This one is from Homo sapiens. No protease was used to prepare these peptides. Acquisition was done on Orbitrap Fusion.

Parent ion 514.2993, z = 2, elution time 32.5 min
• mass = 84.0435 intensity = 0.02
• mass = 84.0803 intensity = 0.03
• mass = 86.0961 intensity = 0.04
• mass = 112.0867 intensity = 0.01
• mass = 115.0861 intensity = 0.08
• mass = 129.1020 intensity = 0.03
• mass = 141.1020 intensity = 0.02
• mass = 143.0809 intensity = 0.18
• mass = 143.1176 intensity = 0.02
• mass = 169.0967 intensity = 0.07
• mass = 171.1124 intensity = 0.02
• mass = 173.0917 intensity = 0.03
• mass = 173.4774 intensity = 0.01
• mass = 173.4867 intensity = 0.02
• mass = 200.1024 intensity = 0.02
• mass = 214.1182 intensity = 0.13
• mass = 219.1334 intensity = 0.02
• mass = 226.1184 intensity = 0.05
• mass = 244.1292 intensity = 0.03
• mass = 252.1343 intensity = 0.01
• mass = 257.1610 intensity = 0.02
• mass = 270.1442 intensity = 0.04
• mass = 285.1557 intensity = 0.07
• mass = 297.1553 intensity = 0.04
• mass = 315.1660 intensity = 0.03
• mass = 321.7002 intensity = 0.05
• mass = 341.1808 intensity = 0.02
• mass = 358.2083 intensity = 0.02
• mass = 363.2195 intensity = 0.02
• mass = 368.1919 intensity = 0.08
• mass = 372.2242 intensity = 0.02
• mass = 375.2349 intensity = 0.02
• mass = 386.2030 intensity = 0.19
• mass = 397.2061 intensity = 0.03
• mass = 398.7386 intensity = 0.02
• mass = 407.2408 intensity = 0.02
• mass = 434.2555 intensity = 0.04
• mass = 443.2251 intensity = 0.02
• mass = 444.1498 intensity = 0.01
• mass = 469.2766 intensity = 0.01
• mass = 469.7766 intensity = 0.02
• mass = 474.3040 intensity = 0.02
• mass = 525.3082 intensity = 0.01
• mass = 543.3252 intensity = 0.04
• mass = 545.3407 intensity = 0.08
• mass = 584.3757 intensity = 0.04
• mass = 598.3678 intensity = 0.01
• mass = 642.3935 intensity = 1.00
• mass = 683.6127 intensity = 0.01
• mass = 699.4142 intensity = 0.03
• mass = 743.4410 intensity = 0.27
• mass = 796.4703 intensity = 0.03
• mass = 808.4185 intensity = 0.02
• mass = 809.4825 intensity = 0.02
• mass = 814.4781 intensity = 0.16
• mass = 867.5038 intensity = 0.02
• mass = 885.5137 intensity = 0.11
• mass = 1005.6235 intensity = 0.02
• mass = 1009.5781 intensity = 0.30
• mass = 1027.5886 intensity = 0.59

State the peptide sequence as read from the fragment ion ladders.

From precursor m/z 514.2993 and charge 2+, the neutral mass comes to 1026.584 Da.

From the C-terminus, the y series, with water plus one proton (19.018) as its origin:
y2 219.1334: +200.1156 = a gap that could be L/I + S, or T + V
y3 375.2349: +156.1015 = R
y4 474.3040: +99.0691 = V
y5 545.3407: +71.0367 = A
y6 642.3935: +97.0528 = P
y7 743.4410: +101.0475 = T
y8 814.4781: +71.0371 = A
y9 885.5137: +71.0356 = A
Going from the last y ion to the whole peptide (MH+): 142.08 = a gap consistent with A + A

b ladder from the N-terminus, baseline proton = 1.007:
b2 143.0809: +142.0736 = a gap consistent with A + A
b3 214.1182: +71.0373 = A
b4 285.1557: +71.0375 = A
b5 386.2030: +101.0473 = T

That gives [142.0736]AATPAVR[200.1156]; these steps do not settle the rest.

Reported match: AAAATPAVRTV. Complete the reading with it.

Gap 142.0736 -> AA (142.074)
Gap 200.1156 -> TV (200.116)
Peptide mass: 1026.582 Da (calculated).

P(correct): 99%
Ions assigned: {"112.0867": "R-NH3 immonium", "115.0861": "a2+", "141.1020": "PA-CO internal", "143.0809": "b2+", "143.1176": "AV-CO internal", "169.0967": "PA internal", "171.1124": "AV internal", "173.0917": "AT internal", "214.1182": "b3+", "219.1334": "y2+", "226.1184": "AAT-H2O internal", "244.1292": "AAT internal", "252.1343": "ATP-H2O internal", "257.1610": "a4+", "270.1442": "ATP internal", "285.1557": "b4+", "315.1660": "AAAT internal", "321.7002": "y6++", "341.1808": "AATP internal", "358.2083": "y3-NH3+", "363.2195": "y7-H2O++", "368.1919": "b5-H2O+", "372.2242": "y7++", "375.2349": "y3+", "386.2030": "b5+", "398.7386": "y8-H2O++", "434.2555": "y9-H2O++", "469.7766": "y10-H2O++", "474.3040": "y4+", "545.3407": "y5+", "642.3935": "y6+", "743.4410": "y7+", "796.4703": "y8-H2O+", "814.4781": "y8+", "867.5038": "y9-H2O+", "885.5137": "y9+", "1027.5886": "prec+"}